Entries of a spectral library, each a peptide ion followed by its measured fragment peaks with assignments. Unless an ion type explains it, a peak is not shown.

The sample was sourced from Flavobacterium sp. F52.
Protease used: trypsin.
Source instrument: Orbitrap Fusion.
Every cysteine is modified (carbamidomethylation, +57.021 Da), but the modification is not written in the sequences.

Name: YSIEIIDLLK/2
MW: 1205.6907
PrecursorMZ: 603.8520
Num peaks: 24
233.094 4 b2-18
251.104 8 b2
301.198 2 y5(2+)
342.200 11 internal-IID
346.177 10 b3-18
364.194 5 b3
373.279 11 y3
413.261 7 y7-18(2+)
443.251 3 internal-SIEI
455.283 7 internal-IIDL
465.237 2 a4
471.244 8 internal-EIID
475.221 3 b4-18
478.802 9 y8(2+)
488.307 14 y4
493.229 12 b4
595.336 3 parent-17(2+)
601.390 50 y5
714.472 56 y6
825.503 4 y7-18
834.428 3 b7
843.515 100 y7
956.602 29 y8
1043.633 24 y9
Conf.: 99%

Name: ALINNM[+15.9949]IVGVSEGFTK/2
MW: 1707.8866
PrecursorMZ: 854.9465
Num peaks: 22
341.216 3 internal-LIN
395.229 6 y3
563.283 3 y5-18
581.291 12 y5
645.336 3 a6
655.320 8 b6-18
656.305 29 b6-17
668.321 58 y6
673.332 39 b6
758.420 4 a7
767.387 16 y7
768.400 10 b7-18
769.391 20 b7-17
786.415 24 b7
824.413 100 y8
845.947 5 parent-18(2+)
846.432 20 parent-17(2+)
868.460 10 b8-17
885.483 16 b8
923.480 86 y9
942.504 5 b9
1036.563 45 y10
Conf.: 99%

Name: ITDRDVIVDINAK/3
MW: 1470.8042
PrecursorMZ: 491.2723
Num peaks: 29
218.150 4 y2
301.148 3 b5(2+)
315.167 11 y3-17
328.183 6 internal-DVI
330.192 3 y6(2+)
332.193 12 y3
343.161 6 internal-DIN
350.683 3 b6(2+)
414.198 7 internal-DINA
428.245 3 y4-17
445.276 25 y4
469.242 3 b4-17
485.268 3 parent-18(3+)
488.209 12 internal-TDRD
560.302 81 y5
571.826 8 y10(2+)
601.293 40 b5
629.339 29 y11(2+)
642.336 4 y6-17
659.369 92 y6
670.860 8 y12-18(2+)
671.358 10 y12-17(2+)
672.365 36 a6
679.866 86 y12(2+)
683.337 4 b6-17
700.359 100 b6
772.454 13 y7
785.448 9 a7
813.442 33 b7
Conf.: 99%